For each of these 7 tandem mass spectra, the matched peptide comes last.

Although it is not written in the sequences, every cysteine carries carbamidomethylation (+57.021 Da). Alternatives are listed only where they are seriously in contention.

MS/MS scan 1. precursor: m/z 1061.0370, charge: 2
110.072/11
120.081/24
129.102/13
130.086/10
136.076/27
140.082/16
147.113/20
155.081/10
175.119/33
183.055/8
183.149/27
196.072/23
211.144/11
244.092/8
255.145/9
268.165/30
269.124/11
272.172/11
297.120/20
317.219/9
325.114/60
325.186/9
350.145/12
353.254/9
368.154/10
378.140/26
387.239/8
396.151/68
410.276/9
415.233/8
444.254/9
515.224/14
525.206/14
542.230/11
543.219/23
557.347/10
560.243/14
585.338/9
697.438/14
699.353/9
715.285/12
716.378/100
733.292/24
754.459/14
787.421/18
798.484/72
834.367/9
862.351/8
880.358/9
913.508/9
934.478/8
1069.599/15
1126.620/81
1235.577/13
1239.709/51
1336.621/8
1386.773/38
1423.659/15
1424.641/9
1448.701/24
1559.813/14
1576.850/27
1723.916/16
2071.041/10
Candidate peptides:
* LGPLGFLSTGDEFAPGNMGLK: 99%
Share of listed intensity explained: 26% | Protein match: Carboxylic ester hydrolase (LOC118269160, A0A9R0E0B4)
Peak assignments: y1+ 147.113; y3+ 317.219; y7+ 716.378; y8+ 787.421; y9+ 934.478; y12+ 1235.577; y13+ 1336.621; y14+ 1423.659; b3+ 268.165; b6+ 585.338; y1-H2O+ 129.102; y1-NH3+ 130.086; y7-NH3+ 699.353; a6+ 557.347; internal PGN 269.124; internal GPLG 325.186; internal PLGF 415.233; imm. F 120.081; y14+ isotope 1424.641

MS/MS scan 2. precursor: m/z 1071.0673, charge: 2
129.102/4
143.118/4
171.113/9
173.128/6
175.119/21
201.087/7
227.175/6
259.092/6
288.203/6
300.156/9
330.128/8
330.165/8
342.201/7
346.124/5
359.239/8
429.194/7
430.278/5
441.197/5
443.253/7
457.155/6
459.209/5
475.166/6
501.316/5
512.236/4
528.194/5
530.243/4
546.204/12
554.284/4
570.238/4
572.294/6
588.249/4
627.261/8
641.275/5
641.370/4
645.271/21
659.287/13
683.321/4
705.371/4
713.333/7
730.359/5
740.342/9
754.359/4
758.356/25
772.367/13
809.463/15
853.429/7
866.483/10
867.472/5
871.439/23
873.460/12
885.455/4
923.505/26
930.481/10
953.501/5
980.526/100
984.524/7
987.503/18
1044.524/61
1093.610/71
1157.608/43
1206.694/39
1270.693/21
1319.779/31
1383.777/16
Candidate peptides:
* VAEETDILIIGGGPAGM(ox)AAAIR: 99%
Share of listed intensity explained: 87%
Peak assignments: y1+ 175.119; y2+ 288.203; y3+ 359.239; y4+ 430.278; y5+ 501.316; y7+ 705.371; y9+ 873.460; y10+ 930.481; y11+ 987.503; y12+ 1044.524; y13+ 1157.608; y14+ 1270.693; y15+ 1383.777; b2+ 171.113; b3+ 300.156; b4+ 429.194; b5+ 530.243; b6+ 645.271; b7+ 758.356; b8+ 871.439; b9+ 984.524; y7-CH4SO+ 641.370; y9-CH4SO+ 809.463; y10-CH4SO+ 866.483; y11-CH4SO+ 923.505; y12-CH4SO+ 980.526; y13-CH4SO+ 1093.610; y14-CH4SO+ 1206.694; y15-CH4SO+ 1319.779; b5-H2O+ 512.236; b6-H2O+ 627.261; b7-H2O+ 740.342; b8-H2O+ 853.429; a2+ 143.118; a7+ 730.359; internal AE 201.087; internal IL 227.175; internal EE 259.092; internal AEE 330.128; internal TDI 330.165; internal DIL 342.201; internal ETD 346.124; internal TDIL 443.253; internal ETDI 459.209; internal EETD 475.166; y10-CH4SO+ isotope 867.472

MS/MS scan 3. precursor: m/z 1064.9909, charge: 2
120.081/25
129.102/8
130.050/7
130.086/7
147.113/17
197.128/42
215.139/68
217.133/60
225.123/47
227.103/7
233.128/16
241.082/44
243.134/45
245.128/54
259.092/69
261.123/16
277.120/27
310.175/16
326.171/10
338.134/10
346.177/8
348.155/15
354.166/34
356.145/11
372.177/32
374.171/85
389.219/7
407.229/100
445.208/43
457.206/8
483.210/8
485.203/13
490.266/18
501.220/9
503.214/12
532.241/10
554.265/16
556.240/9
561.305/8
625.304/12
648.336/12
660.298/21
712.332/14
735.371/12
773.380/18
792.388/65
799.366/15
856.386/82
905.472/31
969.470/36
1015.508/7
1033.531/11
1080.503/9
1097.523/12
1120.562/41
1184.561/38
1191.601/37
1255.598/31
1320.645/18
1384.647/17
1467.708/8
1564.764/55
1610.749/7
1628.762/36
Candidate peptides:
* ELEEPFEASQIGSSAM(ox)PYK: 99%
Share of listed intensity explained: 93%
Peak assignments: y1+ 147.113; y2+ 310.175; y3+ 407.229; y4+ 554.265; y5+ 625.304; y6+ 712.332; y7+ 799.366; y8+ 856.386; y9+ 969.470; y10+ 1097.523; y11+ 1184.561; y12+ 1255.598; y13+ 1384.647; y15+ 1628.762; b2+ 243.134; b3+ 372.177; b4+ 501.220; y1-H2O+ 129.102; y1-NH3+ 130.086; y3-H2O+ 389.219; y4-CH4SO+ 490.266; y5-CH4SO+ 561.305; y6-CH4SO+ 648.336; y7-CH4SO+ 735.371; y8-CH4SO+ 792.388; y9-CH4SO+ 905.472; y10-CH4SO+ 1033.531; y10-NH3+ 1080.503; y11-CH4SO+ 1120.562; y12-CH4SO+ 1191.601; y13-CH4SO+ 1320.645; y14-CH4SO+ 1467.708; y15-CH4SO+ 1564.764; y15-H2O+ 1610.749; b2-H2O+ 225.123; b3-H2O+ 354.166; b4-H2O+ 483.210; a2+ 215.139; internal PF-CO 217.133; internal EP 227.103; internal PY-CO 233.128; internal EE-H2O 241.082; internal PF 245.128; internal EE 259.092; internal PY 261.123; internal FE 277.120; internal EEP-H2O 338.134; internal FEA 348.155; internal EEP 356.145; internal EPF 374.171; internal PFEA 445.208; internal EEPF 503.214; internal PFEAS 532.241; internal PFEASQ 660.298; imm. F 120.081

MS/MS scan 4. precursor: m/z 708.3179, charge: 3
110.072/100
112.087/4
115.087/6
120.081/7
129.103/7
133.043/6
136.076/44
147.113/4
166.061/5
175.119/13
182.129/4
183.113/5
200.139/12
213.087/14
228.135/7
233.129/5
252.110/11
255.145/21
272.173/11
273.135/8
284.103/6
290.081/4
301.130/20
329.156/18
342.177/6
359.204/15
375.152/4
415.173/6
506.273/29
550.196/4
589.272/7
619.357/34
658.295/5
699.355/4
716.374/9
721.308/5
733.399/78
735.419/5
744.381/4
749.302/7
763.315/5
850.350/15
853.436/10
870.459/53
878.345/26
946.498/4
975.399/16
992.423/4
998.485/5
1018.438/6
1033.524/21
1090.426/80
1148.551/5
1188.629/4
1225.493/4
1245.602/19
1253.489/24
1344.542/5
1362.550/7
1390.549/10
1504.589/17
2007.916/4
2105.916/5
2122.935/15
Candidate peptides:
* DGRPYCEPDYHNLFSPR: 99%
Share of listed intensity explained: 90%
Peak assignments: y1+ 175.119; y2+ 272.173; y3+ 359.204; y4+ 506.273; y5+ 619.357; y6+ 733.399; y7+ 870.459; y8+ 1033.524; y9+ 1148.551; y10+ 1245.602; y16+ 2007.916; b3+ 329.156; b5+ 589.272; b6+ 749.302; b6++ 375.152; b7+ 878.345; b8+ 975.399; b9+ 1090.426; b10+ 1253.489; b11+ 1390.549; b12+ 1504.589; y2-NH3+ 255.145; y3-NH3+ 342.177; y6-NH3+ 716.374; y7-NH3+ 853.436; a6+ 721.308; a7+ 850.350; a10+ 1225.493; a11+ 1362.550; parent+ 2122.935; internal NL-CO 200.139; internal PD 213.087; internal NL 228.135; internal HN 252.110; internal YH-CO 273.135; internal CE 290.081; internal YH 301.130; internal YHN 415.173; internal PYCE 550.196; imm. H 110.072; imm. R-NH3 112.087; imm. F 120.081; imm. C(cam) 133.043; imm. Y 136.076

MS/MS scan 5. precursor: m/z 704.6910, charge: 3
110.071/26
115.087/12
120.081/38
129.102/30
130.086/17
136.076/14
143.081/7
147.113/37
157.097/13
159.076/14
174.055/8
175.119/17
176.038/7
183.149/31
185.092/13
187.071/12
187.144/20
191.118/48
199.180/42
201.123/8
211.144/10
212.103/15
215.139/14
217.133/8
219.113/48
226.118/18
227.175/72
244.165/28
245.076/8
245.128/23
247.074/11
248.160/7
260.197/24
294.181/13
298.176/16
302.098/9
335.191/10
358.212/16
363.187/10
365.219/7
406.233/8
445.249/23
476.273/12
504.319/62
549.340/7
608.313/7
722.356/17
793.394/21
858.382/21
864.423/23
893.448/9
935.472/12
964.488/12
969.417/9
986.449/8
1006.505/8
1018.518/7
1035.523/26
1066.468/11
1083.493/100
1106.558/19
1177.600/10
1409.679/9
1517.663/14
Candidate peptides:
* SPLTSAQHAAAAAAAANYGAAAR: 99%
Share of listed intensity explained: 23%
Peak assignments: y1+ 175.119; y5+ 445.249; y6+ 608.313; y7+ 722.356; y8+ 793.394; y9+ 864.423; y10+ 935.472; y11+ 1006.505; b2+ 185.092; b3+ 298.176; b9+ 893.448; b10+ 964.488; b11+ 1035.523; b12+ 1106.558; b13+ 1177.600; a2+ 157.097; imm. H 110.071; imm. Y 136.076

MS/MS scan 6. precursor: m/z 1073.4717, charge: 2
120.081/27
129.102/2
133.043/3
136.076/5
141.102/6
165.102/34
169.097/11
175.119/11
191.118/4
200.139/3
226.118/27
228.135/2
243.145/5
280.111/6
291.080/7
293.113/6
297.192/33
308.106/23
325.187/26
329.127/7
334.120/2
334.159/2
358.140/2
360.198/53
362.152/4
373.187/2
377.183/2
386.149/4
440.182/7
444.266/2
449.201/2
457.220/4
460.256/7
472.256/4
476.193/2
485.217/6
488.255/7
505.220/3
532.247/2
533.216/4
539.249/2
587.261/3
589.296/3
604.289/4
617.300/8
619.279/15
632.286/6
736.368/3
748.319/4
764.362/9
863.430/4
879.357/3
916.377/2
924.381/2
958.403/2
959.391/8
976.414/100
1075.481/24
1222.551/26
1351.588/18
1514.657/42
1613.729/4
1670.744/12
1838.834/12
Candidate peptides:
* FCPAGVYEFVPMESGDGQR: 99%
Share of listed intensity explained: 79%
Peak assignments: y1+ 175.119; y3+ 360.198; y5+ 532.247; y6+ 619.279; y7+ 748.319; y8+ 879.357; y9+ 976.414; y10+ 1075.481; y11+ 1222.551; y12+ 1351.588; y13+ 1514.657; y14+ 1613.729; y15+ 1670.744; y17+ 1838.834; b2+ 308.106; b4+ 476.193; b5+ 533.216; b6+ 632.286; y4-H2O+ 457.220; y9-H2O+ 958.403; y9-NH3+ 959.391; a2+ 280.111; a5+ 505.220; a6+ 604.289; internal PA-CO 141.102; internal PA 169.097; internal PAG 226.118; internal AGV 228.135; internal YE 293.113; internal PAGV 325.187; internal CPA 329.127; internal PME 358.140; internal CPAG 386.149; internal YEF 440.182; internal GVYE 449.201; internal PAGVY 488.255; internal VYEF 539.249; internal PAGVYE 617.300; imm. F 120.081; imm. C(cam) 133.043; imm. Y 136.076

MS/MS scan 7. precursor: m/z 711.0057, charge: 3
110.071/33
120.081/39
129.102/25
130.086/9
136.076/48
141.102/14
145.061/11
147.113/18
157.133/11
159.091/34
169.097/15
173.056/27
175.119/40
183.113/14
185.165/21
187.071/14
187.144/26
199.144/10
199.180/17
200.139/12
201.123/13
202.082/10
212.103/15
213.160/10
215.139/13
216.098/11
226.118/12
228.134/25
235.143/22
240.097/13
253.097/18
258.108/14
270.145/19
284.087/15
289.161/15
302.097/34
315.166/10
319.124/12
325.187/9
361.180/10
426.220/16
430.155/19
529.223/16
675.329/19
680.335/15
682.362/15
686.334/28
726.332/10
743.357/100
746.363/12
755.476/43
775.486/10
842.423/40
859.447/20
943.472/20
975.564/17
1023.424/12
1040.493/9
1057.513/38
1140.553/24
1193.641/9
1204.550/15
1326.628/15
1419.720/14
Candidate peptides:
* DGEQVVLWM(ox)NTVGPYHNR: 99%
Share of listed intensity explained: 61% | Protein match: Transmembrane 9 superfamily member (LOC118269116, A0A9R0D4G3)
Peak assignments: y1+ 175.119; y2+ 289.161; y3+ 426.220; y5+ 686.334; y6+ 743.357; y7+ 842.423; y8+ 943.472; y9+ 1057.513; y10+ 1204.550; b2+ 173.056; b3+ 302.097; b4+ 430.155; b5+ 529.223; y6-NH3+ 726.332; y9-NH3+ 1040.493; y10-CH4SO+ 1140.553; y11-CH4SO+ 1326.628; b3-H2O+ 284.087; a2+ 145.061; internal TV-H2O 183.113; internal VL-CO 185.165; internal GE 187.071; internal VV 199.144; internal QV-CO 200.139; internal TV 201.123; internal VL 213.160; internal NT 216.098; internal QV 228.134; internal EQ-H2O 240.097; internal EQ 258.108; internal NTV 315.166; imm. H 110.071; imm. Y 136.076; imm. W 159.091

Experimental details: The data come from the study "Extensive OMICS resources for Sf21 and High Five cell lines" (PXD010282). Organisms in this study: Spodoptera frugiperda and Trichoplusia ni. Digestion was done with trypsin. Where isotope peaks gave a fragment's charge, it was converted to its singly charged m/z.